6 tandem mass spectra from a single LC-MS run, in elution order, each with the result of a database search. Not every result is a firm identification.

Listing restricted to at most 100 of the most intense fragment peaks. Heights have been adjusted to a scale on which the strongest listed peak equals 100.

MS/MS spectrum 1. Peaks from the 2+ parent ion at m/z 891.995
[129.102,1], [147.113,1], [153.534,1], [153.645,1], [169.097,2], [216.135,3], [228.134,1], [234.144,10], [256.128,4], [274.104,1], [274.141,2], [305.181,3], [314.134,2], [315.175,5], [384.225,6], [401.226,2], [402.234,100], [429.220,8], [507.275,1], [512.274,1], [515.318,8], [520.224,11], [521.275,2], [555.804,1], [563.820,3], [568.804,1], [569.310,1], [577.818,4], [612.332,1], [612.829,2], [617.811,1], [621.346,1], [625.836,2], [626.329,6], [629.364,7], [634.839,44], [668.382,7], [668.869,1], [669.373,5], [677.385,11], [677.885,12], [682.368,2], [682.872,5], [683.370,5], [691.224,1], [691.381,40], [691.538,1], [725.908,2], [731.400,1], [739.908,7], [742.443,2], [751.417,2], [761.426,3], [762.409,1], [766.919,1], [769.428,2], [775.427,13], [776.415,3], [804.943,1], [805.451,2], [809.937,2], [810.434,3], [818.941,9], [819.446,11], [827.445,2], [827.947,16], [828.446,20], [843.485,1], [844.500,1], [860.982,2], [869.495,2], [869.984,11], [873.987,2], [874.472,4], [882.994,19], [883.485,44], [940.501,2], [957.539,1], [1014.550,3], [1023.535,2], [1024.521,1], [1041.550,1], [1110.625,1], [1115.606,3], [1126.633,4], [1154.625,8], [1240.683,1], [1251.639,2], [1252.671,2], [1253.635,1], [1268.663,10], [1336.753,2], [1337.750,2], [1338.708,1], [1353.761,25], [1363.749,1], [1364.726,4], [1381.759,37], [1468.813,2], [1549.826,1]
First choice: RTVDGWLSAGKPIPASK (prob. 0.35); or RTVDGWLSAGKPIPSAK (prob. 0.35)
The order of two neighbouring residues is in doubt.
Fragment ions, taking the likeliest candidate:
| m/z | ion |
|---|---|
| 402.234 | y4+ |
| 634.839 | b12++ |
| 883.485 | p-NH3++ |
| 691.381 | b13++ |
| 1381.759 | b13+ |
| 1353.761 | a13+ |
| 882.994 | p-H2O++ |
| 775.427 | b15++ |
| 819.446 | b16++ iso1 |
| 234.144 | y2+ |
| 1268.663 | b12+ |
| 818.941 | b16++ |
| 515.318 | y5+ |
| 739.908 | b14++ |
| 384.225 | y4-H2O+ |
| 626.329 | b12-NH3++ |
| 683.370 | b13-NH3++ iso1 |
| 682.872 | b13-NH3++ |
| 256.128 | PAS internal |
| 1364.726 | b13-NH3+ |
| 216.135 | y2-H2O+ |
| 305.181 | y3+ |
| 810.434 | b16-H2O++ iso1 |
| 809.937 | b16-H2O++ |
| 625.836 | b12-H2O++ |
| 1251.639 | b12-NH3+ |
| 805.451 | y16-H2O++ iso1 |
| 169.097 | PA internal |
| 766.919 | b15-NH3++ |
| 129.102 | y1-H2O+ |
| 1363.749 | b13-H2O+ |
| 147.113 | y1+ |
| 1240.683 | a12+ |
| 731.400 | b14-NH3++ |
| 804.943 | y16-H2O++ |

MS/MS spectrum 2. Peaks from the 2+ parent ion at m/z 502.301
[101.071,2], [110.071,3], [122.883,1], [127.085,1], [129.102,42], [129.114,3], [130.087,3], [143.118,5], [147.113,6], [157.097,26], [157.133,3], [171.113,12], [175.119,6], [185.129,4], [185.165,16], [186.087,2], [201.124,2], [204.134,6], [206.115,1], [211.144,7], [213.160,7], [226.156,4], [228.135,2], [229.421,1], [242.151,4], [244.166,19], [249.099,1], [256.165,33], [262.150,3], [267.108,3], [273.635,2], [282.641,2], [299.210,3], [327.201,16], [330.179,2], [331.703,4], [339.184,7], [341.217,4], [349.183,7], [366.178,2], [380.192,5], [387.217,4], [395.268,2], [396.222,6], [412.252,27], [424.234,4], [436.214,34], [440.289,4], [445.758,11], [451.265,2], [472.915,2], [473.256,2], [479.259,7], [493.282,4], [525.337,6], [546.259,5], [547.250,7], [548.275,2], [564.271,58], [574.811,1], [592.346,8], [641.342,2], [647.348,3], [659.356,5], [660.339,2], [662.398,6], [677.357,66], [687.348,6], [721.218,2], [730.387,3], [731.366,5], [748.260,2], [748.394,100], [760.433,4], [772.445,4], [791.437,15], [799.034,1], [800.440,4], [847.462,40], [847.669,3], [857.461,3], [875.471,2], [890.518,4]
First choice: IVEHIPAPK (prob. 0.99)
Intensity explained: 28%
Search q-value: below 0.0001
Protein: Large ribosomal subunit assembly factor BipA (bipA, B2UQ24)
Fragment ions:
| m/z | ion |
|---|---|
| 129.102 | y1-H2O+ |
| 412.252 | y4+ |
| 244.166 | y2+ |
| 185.165 | a2+ |
| 791.437 | y7+ |
| 445.758 | y8++ |
| 592.346 | b5+ |
| 479.259 | b4+ |
| 213.160 | b2+ |
| 396.222 | y7++ |
| 525.337 | y5+ |
| 662.398 | y6+ |
| 147.113 | y1+ |
| 380.192 | EHI internal |
| 760.433 | b7+ |
| 890.518 | y8+ |
| 226.156 | y2-H2O+ |
| 331.703 | y6++ |
| 387.217 | y7-H2O++ |
| 130.087 | y1-NH3+ |
| 110.071 | immonium H |
| 451.265 | a4+ |
| 366.178 | VEH internal |
Probably co-isolated: GVVALQSSSR/2 at m/z 502.28, with b2+ 157.097, y1+ 175.119, b3+ 256.165, y2+ 262.150, b4+ 327.201, y3+ 349.183, y4+ 436.214, b5+ 440.289, y5+ 564.271, y6+ 677.357, y7+ 748.394, y8+ 847.462

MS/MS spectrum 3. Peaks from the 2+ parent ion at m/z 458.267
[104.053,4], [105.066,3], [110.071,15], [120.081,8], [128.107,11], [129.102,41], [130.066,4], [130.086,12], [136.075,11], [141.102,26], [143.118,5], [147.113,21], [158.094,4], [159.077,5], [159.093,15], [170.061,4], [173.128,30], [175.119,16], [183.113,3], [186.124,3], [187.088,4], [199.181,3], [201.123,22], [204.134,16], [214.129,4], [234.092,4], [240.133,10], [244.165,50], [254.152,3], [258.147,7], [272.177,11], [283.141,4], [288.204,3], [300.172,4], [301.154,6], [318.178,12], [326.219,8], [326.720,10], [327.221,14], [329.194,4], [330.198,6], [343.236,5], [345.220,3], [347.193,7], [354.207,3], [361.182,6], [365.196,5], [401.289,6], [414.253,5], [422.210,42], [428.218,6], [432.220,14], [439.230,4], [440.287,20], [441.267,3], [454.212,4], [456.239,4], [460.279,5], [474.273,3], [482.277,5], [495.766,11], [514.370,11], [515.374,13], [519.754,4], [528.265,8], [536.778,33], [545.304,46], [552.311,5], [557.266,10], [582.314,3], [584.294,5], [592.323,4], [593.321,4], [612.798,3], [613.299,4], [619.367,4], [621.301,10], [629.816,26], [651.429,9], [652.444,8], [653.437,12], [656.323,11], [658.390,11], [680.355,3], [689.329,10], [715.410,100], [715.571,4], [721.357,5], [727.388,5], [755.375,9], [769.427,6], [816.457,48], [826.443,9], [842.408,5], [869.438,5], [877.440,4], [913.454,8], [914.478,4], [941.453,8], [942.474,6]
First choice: VTGIIQER (prob. 0.99)
Intensity explained: 28%
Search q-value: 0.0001
Protein: Efflux transporter, RND family, MFP subunit (Amuc_0889, B2UQI7)
Fragment ions:
| m/z | ion |
|---|---|
| 715.410 | y6+ |
| 816.457 | y7+ |
| 545.304 | y4+ |
| 173.128 | a2+ |
| 201.123 | b2+ |
| 175.119 | y1+ |
| 432.220 | y3+ |
| 658.390 | y5+ |
| 240.133 | b3-H2O+ |
| 258.147 | b3+ |
| 158.094 | y1-NH3+ |
| 183.113 | b2-H2O+ |

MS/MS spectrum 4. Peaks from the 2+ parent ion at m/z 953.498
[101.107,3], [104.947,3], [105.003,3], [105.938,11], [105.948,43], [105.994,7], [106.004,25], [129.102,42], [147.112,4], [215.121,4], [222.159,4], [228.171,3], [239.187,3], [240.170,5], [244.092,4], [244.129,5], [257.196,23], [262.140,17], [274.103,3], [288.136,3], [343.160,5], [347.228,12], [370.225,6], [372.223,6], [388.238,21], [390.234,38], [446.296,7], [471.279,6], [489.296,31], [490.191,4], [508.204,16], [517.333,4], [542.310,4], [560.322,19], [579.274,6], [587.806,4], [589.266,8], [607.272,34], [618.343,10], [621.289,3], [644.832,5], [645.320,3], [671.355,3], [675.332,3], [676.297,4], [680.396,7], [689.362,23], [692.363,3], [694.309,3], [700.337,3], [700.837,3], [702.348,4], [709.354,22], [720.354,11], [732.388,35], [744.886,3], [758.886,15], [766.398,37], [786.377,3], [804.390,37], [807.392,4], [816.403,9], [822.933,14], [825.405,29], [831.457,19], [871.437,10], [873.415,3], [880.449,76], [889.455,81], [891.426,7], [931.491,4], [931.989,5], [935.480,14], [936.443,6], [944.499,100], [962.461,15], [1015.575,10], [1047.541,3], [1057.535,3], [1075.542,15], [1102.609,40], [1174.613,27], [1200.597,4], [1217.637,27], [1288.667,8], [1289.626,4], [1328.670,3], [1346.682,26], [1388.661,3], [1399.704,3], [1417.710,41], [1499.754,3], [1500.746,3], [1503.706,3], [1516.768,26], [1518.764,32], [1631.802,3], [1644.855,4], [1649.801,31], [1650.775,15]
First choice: KKMTAEDSALVNEVKDK (prob. 0.99)
Intensity explained: 74%
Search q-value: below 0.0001
Protein: Tetratricopeptide TPR_2 repeat protein (Amuc_0544, B2UP12)
Fragment ions:
| m/z | ion |
|---|---|
| 944.499 | p-H2O++ |
| 889.455 | y16++ |
| 880.449 | b16++ |
| 129.102 | y1-H2O+ |
| 1417.710 | b13+ |
| 1102.609 | y10+ |
| 390.234 | y3+ |
| 804.390 | b7+ |
| 732.388 | y6+ |
| 1518.764 | y14+ |
| 1649.801 | y15+ |
| 825.405 | y15++ |
| 1174.613 | b11+ |
| 1217.637 | y11+ |
| 1346.682 | y12+ |
| 1516.768 | b14+ |
| 689.362 | b6+ |
| 257.196 | b2+ |
| 709.354 | b13++ |
| 388.238 | b3+ |
| 831.457 | y7+ |
| 560.322 | b5+ |
| 262.140 | y2+ |
| 758.886 | b14++ |
| 1075.542 | b10+ |
| 962.461 | b9+ |
| 822.933 | b15++ |
| 1015.575 | y9+ |
| 871.437 | b16-H2O++ |
| 618.343 | y5+ |
| 816.403 | y15-H2O++ |
| 1288.667 | b12+ |
| 891.426 | b8+ |
| 370.225 | b3-H2O+ |
| 471.279 | b4-H2O+ |
| 372.223 | y3-H2O+ |
| 343.160 | VNE internal |
| 240.170 | b2-NH3+ |
| 244.129 | y2-H2O+ |
| 644.832 | b12++ |
| 244.092 | NE internal |
| 1200.597 | y11-NH3+ |
| 587.806 | b11++ |
| 542.310 | b5-H2O+ |
| 147.112 | y1+ |
| 1644.855 | b15+ |
| 1631.802 | y15-H2O+ |
| 1500.746 | y14-H2O+ |
| 228.171 | VK internal |
| 671.355 | b6-H2O+ |
| 1328.670 | y12-H2O+ |
| 786.377 | b7-H2O+ |
| 1499.754 | b14-NH3+ |
| 700.837 | b13-NH3++ |
| 101.107 | a1+ |
| 1057.535 | b10-H2O+ |
| 274.103 | DSA internal |
| 873.415 | b8-H2O+ |
| 239.187 | b2-H2O+ |

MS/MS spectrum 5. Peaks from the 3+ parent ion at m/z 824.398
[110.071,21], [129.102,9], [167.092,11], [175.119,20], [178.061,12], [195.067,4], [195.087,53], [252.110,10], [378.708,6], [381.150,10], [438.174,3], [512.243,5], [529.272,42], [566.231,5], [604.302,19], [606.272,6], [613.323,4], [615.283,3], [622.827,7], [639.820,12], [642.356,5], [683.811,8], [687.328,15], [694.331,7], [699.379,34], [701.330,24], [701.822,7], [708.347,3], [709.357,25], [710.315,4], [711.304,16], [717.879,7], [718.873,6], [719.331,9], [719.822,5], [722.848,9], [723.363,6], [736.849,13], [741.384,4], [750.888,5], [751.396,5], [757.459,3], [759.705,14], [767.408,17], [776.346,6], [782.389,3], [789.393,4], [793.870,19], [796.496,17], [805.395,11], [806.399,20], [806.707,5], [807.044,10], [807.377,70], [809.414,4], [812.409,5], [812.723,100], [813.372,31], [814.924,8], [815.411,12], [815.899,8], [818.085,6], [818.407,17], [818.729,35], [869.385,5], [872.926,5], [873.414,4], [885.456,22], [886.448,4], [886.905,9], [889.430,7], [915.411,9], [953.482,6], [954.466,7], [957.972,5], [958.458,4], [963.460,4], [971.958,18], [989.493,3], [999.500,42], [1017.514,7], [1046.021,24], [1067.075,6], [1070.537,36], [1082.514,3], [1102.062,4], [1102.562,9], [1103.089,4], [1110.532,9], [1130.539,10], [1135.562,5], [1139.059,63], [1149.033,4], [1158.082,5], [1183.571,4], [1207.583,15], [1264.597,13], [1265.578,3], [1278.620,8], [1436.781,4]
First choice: GHGEGGAKLQEEAHANWGIPAGER (prob. 0.99)
Intensity explained: 54%
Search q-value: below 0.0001
Protein: Transketolase (Amuc_0530, B2UNZ8)
Fragment ions:
| m/z | ion |
|---|---|
| 1139.059 | y22++ |
| 195.087 | b2+ |
| 529.272 | y5+ |
| 999.500 | y9+ |
| 1070.537 | y10+ |
| 818.729 | p-NH3+++ |
| 699.379 | y7+ |
| 1046.021 | y20++ |
| 701.330 | b14++ |
| 885.456 | y8+ |
| 110.071 | immonium H |
| 175.119 | y1+ |
| 604.302 | y11++ |
| 793.870 | b16++ |
| 971.958 | b19++ |
| 818.407 | p-H2O+++ |
| 1207.583 | y11+ |
| 759.705 | y22+++ |
| 1264.597 | b13+ |
| 736.849 | b15++ |
| 639.820 | y12++ |
| 805.395 | y23+++ |
| 167.092 | a2+ |
| 252.110 | b3+ |
| 1130.539 | y22-NH3++ |
| 381.150 | b4+ |
| 886.905 | b17++ |
| 1110.532 | y21++ |
| 915.411 | b18++ |
| 1278.620 | y12+ |
| 1017.514 | y19++ |
| 889.430 | y16++ |
| 694.331 | b8+ |
| 953.482 | y17++ |
| 642.356 | y6+ |
| 512.243 | y5-NH3+ |
| 566.231 | b7+ |
| 1149.033 | b23++ |
| 963.460 | b19-NH3++ |
| 789.393 | b9-H2O+ |
| 438.174 | b5+ |

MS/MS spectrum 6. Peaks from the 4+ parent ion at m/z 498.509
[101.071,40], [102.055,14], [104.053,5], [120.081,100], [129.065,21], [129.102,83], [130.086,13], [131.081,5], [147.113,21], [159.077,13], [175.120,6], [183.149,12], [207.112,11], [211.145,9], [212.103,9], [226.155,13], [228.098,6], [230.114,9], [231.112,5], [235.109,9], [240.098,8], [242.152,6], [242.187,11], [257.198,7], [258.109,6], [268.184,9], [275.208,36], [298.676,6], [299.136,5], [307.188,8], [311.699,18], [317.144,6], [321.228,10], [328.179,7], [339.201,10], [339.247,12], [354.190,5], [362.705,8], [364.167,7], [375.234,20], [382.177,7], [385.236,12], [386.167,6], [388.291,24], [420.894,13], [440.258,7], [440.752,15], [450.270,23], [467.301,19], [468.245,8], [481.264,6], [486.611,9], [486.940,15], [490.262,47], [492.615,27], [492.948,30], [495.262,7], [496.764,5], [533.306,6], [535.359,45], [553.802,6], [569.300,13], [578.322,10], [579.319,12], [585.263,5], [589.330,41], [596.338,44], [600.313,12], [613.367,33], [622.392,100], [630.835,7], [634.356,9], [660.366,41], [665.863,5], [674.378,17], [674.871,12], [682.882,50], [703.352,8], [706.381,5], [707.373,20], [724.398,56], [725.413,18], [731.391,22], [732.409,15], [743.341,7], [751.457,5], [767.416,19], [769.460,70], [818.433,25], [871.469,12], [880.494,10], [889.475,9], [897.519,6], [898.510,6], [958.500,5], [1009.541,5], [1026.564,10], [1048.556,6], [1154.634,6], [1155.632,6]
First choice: ALRDSGMPGPEIPHAISSR (prob. 0.90)
Intensity explained: 7%
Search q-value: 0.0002
Protein: Glutamine amidotransferase class-II (Amuc_0458, B2UNI4)
Fragment ions:
| m/z | ion |
|---|---|
| 767.416 | y7+ |
| 440.752 | y8++ |
| 102.055 | immonium E |
| 420.894 | y12+++ |
| 600.313 | b6+ |
| 880.494 | y8+ |
| 630.835 | y12++ |
| 553.802 | y10++ |
| 175.120 | y1+ |
| 533.306 | y5+ |
| 104.053 | immonium M |
| 1009.541 | y9+ |
| 496.764 | y9-NH3++ |
Probably co-isolated: KPLQEQFSFIKK/3 at m/z 498.29, with y1+ 147.113, b2+ 226.155, y2+ 275.208, y3+ 388.291, b4+ 467.301, y4+ 535.359, b5+ 596.338, y5+ 622.392, b6+ 724.398, y6+ 769.460, b7+ 871.469, y7+ 897.519, b8+ 958.500, y8+ 1026.564

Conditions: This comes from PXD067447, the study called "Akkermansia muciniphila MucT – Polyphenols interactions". This sample is of Akkermansia muciniphila ATCC BAA-835 origin. Conditions of this sample: strain: MucT (ATCC BAA-835); material: cells; medium: basal medium; treatment: vehicle control; time: 21 h. Proteolytic enzyme: trypsin. Acquisition: HCD on Orbitrap Exploris 480.